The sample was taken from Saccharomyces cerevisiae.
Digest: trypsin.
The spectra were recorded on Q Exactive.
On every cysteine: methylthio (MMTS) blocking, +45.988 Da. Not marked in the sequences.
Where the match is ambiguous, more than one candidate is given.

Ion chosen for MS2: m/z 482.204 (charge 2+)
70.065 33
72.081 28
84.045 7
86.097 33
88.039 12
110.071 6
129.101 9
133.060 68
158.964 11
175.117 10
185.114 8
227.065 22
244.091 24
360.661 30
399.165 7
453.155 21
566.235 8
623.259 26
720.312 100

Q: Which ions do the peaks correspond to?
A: 175.12 y1 +R, 453.16 y3 +CE, 566.24 y4 +L, 623.26 y5 +G, 720.31 y6 +P, 360.66 y6^2, 244.09 b2 +DQ, 227.07 b2-NH3, 88.04 a1, 70.07 P immonium, 84.05 E-H2O immonium, 86.10 L/I immonium

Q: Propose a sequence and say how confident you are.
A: DQPGLCER
Probability correct: 0.99